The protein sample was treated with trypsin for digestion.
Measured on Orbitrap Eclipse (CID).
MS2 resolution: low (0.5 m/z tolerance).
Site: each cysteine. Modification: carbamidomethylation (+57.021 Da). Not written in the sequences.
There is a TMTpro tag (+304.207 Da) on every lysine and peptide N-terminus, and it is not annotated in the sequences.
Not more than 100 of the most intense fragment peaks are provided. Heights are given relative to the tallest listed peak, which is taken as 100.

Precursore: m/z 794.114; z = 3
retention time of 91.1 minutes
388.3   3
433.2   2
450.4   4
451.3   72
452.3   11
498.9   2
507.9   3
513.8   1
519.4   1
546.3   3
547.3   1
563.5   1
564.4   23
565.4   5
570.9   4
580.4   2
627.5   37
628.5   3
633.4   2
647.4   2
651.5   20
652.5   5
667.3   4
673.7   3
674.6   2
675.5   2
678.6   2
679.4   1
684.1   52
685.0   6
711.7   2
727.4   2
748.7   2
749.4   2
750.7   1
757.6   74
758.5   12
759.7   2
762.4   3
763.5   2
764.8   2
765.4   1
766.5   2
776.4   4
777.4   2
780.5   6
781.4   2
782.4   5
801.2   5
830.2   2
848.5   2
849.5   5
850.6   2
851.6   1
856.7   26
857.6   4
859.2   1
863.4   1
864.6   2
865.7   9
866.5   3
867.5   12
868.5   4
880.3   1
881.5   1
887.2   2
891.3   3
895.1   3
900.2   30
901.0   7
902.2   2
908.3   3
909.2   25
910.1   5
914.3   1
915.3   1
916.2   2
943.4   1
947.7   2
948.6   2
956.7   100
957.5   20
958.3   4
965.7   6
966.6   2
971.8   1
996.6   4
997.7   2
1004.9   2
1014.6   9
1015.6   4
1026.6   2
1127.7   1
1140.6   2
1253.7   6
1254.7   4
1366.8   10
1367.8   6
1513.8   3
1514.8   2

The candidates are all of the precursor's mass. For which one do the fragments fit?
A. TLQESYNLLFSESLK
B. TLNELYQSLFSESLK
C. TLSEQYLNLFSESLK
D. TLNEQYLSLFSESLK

A
b and y ion matches: 18 for A, 14 for B, 15 for C and 14 for D.

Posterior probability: 99%
Peak assignments:
451.3	y1
452.3	y1 13C
507.9	y6++
564.4	y2
565.4	y2 13C
570.9	b7++
627.5	b8++
633.4	y3-H2O
647.4	b3
651.5	y3
652.5	y3 13C
684.1	b9++
757.6	b10++
762.4	y4-H2O
763.5	y4-H2O 13C
776.4	b4
777.4	b4 13C
780.5	y4
781.4	y4 13C
849.5	y5-H2O
850.6	y5-H2O 13C
856.7	b12-H2O++
865.7	b12++
867.5	y5
868.5	y5 13C
900.2	b13-H2O++
909.2	b13++
956.7	b14-H2O++
965.7	b14++
996.6	y6-H2O
997.7	y6-H2O 13C
1014.6	y6
1015.6	y6 13C
1026.6	b6
1140.6	b7
1253.7	b8
1254.7	b8 13C
1366.8	b9
1367.8	b9 13C
1513.8	b10
1514.8	b10 13C